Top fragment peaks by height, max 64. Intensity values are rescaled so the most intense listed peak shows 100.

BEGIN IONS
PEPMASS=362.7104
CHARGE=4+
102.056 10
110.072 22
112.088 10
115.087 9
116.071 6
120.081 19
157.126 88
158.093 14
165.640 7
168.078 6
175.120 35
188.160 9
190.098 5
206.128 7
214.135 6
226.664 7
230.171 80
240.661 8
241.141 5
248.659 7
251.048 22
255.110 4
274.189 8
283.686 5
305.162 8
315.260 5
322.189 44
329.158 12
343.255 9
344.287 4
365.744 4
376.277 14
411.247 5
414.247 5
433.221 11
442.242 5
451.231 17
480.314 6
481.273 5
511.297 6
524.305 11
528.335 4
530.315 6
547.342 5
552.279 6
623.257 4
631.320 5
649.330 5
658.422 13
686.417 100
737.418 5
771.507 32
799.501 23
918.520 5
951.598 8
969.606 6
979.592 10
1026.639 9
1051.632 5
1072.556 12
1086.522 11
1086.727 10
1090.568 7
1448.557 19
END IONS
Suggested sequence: K[+229.1629]GDRLPTEFR
Assignment confidence: 0.85
Close rivals: [+229.1629]-KGDRLPTEFR (0.10)
Modified residues: a TMT 6/10/11-plex tag on K1; Chemical formula: C61[13C]4H107N18[15N]O18; Calculated monoisotopic mass: 1446.8146 Da; Precursor error: -1.5 ppm; Matched intensity: 55%; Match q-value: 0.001; From protein: Hypothetical membrane associated protein (H16_A0407, Q0KEL4); Species: Cupriavidus necator; Measured neutral mass: 1446.812 Da; Residues the ladder does not order: G2-D3
Annotation for the leading candidate: 102.056 -> immonium E, 112.088 -> immonium R-17, 120.081 -> immonium F, 158.093 -> y_1-17, 175.120 -> y_1, 230.171 -> tag ion, 305.162 -> y_2-17, 322.189 -> y_2, 329.158 -> int(GDR), 433.221 -> y_3-18, 442.242 -> int(GDRL), 451.231 -> y_3, 530.315 -> b_3, 552.279 -> y_4, 631.320 -> y_5-18, 649.330 -> y_5, 658.422 -> a_4, 686.417 -> b_4, 771.507 -> a_5, 799.501 -> b_5, 918.520 -> y_7, 979.592 -> b_7-18, 1072.556 -> y_9-18, 1090.568 -> y_9

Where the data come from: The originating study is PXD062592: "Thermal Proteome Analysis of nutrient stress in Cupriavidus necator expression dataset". The sample was taken from Cupriavidus necator H16. The sample: strain: H16; material: cells. Protease used: trypsin. MS instrument: Q Exactive. The peak lists were processed by MaxQuant, which moves fragments of known charge to their 1+ m/z.